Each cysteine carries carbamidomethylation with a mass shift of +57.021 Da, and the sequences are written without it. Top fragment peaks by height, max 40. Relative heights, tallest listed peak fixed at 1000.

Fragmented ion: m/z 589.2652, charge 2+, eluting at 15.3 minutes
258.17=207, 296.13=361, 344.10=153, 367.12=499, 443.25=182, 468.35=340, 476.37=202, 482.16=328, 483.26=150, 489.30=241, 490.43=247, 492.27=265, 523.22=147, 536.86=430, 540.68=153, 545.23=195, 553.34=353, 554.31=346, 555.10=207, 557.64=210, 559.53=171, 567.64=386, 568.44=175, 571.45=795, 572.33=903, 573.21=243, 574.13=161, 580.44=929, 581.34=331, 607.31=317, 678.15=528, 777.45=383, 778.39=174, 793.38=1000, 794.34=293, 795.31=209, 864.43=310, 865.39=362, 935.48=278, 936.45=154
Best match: ELAADADSEEK (confidence 99%)
Modifications: none
Calculated mass: 1176.5146 Da
Intensity explained: 46%
Cleavages seen: 6 of 10
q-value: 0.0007
Protein: Glutamyl-tRNA reductase (hemA, P16618)
Location: 399-409
Taxon: Bacillus subtilis
Precursor neutral mass: 1176.516 Da
Fragment assignments:
  492.27 y4
  607.31 y5
  678.15 y6
  793.38 y7
  864.43 y8
  935.48 y9
  468.35 y9 2+
  571.45 b6
  258.17 y2-H2O
  296.13 b3-H2O
  553.34 b6-H2O
  580.44 p-H2O 2+
  794.34 y7 iso1
  936.45 y9 iso1

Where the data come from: The specimen is from Bacillus subtilis subsp. subtilis str. 168. Digest: trypsin. Fragmentation was carried out by CID. MS2 resolution: low (0.5 m/z tolerance).